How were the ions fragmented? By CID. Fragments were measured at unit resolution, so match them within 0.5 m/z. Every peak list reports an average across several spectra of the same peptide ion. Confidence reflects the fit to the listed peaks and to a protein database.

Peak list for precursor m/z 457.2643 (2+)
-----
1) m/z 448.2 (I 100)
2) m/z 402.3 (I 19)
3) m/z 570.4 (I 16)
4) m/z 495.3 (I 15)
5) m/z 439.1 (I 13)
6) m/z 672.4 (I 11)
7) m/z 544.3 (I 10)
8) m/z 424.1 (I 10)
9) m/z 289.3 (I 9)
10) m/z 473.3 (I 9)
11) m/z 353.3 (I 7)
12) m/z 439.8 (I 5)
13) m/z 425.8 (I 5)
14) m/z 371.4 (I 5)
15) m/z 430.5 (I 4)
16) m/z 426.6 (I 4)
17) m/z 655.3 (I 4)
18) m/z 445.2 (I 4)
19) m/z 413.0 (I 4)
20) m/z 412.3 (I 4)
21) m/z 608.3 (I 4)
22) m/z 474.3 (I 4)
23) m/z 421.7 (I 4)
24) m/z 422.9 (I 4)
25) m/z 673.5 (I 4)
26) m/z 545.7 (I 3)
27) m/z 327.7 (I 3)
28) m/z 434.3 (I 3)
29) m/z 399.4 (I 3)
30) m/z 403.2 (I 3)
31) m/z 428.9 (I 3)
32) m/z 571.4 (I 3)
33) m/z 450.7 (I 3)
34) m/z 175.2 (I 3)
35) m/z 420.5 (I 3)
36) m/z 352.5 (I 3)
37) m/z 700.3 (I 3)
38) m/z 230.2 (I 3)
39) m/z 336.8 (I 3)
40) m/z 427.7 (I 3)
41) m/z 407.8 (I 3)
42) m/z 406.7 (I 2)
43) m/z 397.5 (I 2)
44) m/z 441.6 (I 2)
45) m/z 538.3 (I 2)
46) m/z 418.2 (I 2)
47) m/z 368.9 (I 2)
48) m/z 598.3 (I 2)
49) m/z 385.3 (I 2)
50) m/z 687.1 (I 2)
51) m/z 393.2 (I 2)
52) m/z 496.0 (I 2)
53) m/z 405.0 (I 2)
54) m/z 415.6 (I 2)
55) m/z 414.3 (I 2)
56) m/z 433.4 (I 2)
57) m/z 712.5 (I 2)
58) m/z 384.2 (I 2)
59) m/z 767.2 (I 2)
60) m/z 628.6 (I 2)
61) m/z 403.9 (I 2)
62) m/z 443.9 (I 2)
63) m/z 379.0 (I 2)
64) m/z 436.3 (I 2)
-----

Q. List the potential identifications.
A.
- QIQAALNR (almost certain, 99%)

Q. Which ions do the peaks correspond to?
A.
| m/z | ion |
|---|---|
| 448.2 | precursor-H2O²⁺ |
| 402.3 | y3 |
| 495.3 | b5-NH3 |
| 672.4 | y6 |
| 544.3 | y5 |
| 289.3 | y2 |
| 473.3 | y4 |
| 474.3 | y4+i |
| 673.5 | y6+i |
| 403.2 | y3+i |
| 175.2 | y1 |

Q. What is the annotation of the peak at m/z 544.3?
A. At m/z 544.3 the ion is y5, which denotes the last 5 residues (AALNR), charge 1+.

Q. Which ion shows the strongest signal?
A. m/z 448.2 corresponds to precursor-H2O²⁺, i.e. the whole peptide after loss of water.

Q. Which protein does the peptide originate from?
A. Heavy metal tolerance protein (hmt1, Q02592), residues 758 to 765.

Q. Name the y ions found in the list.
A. y1, y2, y3, y4, y5 and y6.